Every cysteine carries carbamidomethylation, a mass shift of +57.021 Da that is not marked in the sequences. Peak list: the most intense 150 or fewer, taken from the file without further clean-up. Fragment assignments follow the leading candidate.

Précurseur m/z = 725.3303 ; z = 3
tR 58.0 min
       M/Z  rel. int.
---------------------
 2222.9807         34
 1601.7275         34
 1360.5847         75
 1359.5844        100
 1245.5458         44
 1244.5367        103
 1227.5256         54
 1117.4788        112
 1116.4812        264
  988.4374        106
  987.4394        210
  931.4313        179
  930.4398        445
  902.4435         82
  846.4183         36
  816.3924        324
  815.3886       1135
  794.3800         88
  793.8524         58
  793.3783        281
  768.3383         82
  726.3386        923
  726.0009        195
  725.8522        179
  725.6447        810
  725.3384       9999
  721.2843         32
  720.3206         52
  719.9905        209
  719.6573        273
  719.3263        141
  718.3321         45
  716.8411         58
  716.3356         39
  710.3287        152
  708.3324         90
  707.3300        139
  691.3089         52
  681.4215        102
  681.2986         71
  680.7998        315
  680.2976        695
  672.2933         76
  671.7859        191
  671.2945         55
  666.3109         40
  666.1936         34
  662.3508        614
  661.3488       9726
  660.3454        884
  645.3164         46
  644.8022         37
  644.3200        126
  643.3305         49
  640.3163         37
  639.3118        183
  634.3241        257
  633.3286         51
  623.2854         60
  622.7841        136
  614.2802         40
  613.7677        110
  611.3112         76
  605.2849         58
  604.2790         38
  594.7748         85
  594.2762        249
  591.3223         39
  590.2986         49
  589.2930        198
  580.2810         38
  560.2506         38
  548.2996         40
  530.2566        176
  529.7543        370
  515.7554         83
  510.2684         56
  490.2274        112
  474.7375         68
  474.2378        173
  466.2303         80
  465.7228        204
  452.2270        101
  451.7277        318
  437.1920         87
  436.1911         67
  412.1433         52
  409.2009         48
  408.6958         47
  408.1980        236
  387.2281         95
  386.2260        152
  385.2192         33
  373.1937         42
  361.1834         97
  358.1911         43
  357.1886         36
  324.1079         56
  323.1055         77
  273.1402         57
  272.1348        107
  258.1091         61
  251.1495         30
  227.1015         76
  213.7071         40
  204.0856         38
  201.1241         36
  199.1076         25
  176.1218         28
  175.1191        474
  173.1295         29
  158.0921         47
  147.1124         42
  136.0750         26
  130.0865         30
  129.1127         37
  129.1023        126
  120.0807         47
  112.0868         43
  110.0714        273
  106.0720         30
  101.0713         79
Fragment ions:
175.1191 y1 +R
361.1834 y3 +AD
490.2274 y4 +E
589.2930 y5 +V
718.3321 y6 +E
815.3886 y7 +P
408.1980 y7^2+
987.4394 y9 +GD
1116.4812 y10 +E
1244.5367 y11 +Q
691.3089 y12^2+ +H
768.3383 y14^2+ +PG
510.2684 b4
639.3118 b5 +E
793.3783 b7 +PG
930.4398 b8 +H
465.7228 b8^2+
529.7543 b9^2+ +Q
594.2762 b10^2+ +E
622.7841 b11^2+ +G
1359.5844 b12 +D
680.2976 b12^2+
158.0921 y1-NH3
272.1348 y2-H2O
613.7677 y11-H2O^2+
1227.5256 b11-NH3
614.2802 b11-NH3^2+
671.2945 b12-H2O^2+
671.7859 b12-NH3^2+
611.3112 a5
902.4435 a8
719.3263 precursor-H2O^3+
719.6573 precursor-NH3^3+
101.0713 Imm-Q
110.0714 Imm-H
112.0868 Imm-R-NH3
129.1127 Imm-R
176.1218 y1 isotope
408.6958 y7^2+ isotope
409.2009 y7^2+ 2nd isotope
530.2566 b9^2+ isotope
590.2986 y5 isotope
594.7748 b10^2+ isotope
623.2854 b11^2+ isotope
640.3163 b5 isotope
672.2933 b12-NH3^2+ isotope
680.7998 b12^2+ isotope
681.2986 b12^2+ 2nd isotope
719.9905 precursor-NH3^3+ isotope
720.3206 precursor-NH3^3+ 2nd isotope
794.3800 b7 isotope
816.3924 y7 isotope
988.4374 y9 isotope
1117.4788 y10 isotope
1245.5458 y11 isotope
1360.5847 b12 isotope
Shortlist: {"[-17.0265]-QELREPGHQEGDPEVEADR": "99%"}
Formula: C89H136N28O36
Theoretical neutral mass: 2172.9672 Da
Mass error: +0.9 ppm
Bond coverage: 13 of 18
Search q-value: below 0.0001
Protein match: Golgi integral membrane protein 4 (Golim4, Q8BXA1)
Protein positions: 487-505
Species: Mus musculus
Neutral mass: 2172.969 Da
Residues the ladder does not order: Q1-R4, P6-G7, A17-D18

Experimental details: Source organism: Mus musculus. Conditions of this sample: genotype: wild type; material: intestine; extract: integral membrane fraction (carbonate-extracted); time: adult. The proteins were cleaved with trypsin.